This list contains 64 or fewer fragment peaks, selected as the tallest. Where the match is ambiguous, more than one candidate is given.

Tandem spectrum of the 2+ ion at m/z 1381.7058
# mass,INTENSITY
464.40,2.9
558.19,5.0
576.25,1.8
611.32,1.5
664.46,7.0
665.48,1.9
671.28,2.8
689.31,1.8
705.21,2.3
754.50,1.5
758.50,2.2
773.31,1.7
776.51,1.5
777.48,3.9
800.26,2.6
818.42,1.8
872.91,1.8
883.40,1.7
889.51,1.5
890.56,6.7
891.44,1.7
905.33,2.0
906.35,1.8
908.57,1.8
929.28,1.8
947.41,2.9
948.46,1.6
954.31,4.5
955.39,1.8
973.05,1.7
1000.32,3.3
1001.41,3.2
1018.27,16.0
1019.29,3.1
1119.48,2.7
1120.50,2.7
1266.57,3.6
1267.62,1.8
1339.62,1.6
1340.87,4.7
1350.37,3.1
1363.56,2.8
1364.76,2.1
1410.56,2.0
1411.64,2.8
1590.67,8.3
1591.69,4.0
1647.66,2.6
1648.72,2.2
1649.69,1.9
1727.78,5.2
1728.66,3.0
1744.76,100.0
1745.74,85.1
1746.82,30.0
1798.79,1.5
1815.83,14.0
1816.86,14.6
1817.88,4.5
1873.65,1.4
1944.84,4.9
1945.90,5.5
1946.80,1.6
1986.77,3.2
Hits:
- ELDAM[+15.9949]LEEAPGPINFTQLLSLFAAR (very high, 99%)
Formula: C124H196N30O39S | Theoretical neutral mass: 2761.3997 Da | Mass error: -0.9 ppm | Explained intensity: 74% | Bonds covered: 10 of 24 | Protein's organism: Bemisia tabaci | Precursor neutral mass: 2761.397 Da
What each peak is:
b5-H2O 558.19
y6 664.46
y6 isotope 665.48
b6-H2O 671.28
y7 777.48
b7-H2O 800.26
y8 890.56
y8 isotope 891.44
b8 947.41
b8 isotope 948.46
b9-H2O 1000.32
b9 1018.27
b9 isotope 1019.29
y10 1119.48
y11 1266.57
y11 isotope 1267.62
y12-NH3 1363.56
y12-NH3 isotope 1364.76
y14 1590.67
y14 isotope 1591.69
y15 1647.66
y15 isotope 1648.72
y16 1744.76
y16 isotope 1745.74
y17 1815.83
y17 isotope 1816.86
y18 1944.84
y18 isotope 1945.90

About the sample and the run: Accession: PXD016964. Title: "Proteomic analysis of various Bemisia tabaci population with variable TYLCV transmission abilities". The origin of the sample is Bemisia tabaci. Whole-body proteomes of nine laboratory-reared whitefly populations from two cryptic species (MEAM1 and MED) differing in their ability to transmit Tomato yellow leaf curl virus were compared. The aim was to find insect and bacterial symbiont proteins associated with efficient virus transmission, with three biological and three technical replicates per population. Sample details: material: whole adult insects; medium: cotton seedlings. The peptides come from proteins digested with trypsin. Instrument used: LTQ Orbitrap Velos. Fragment masses are of low resolution, good to about 0.5 m/z.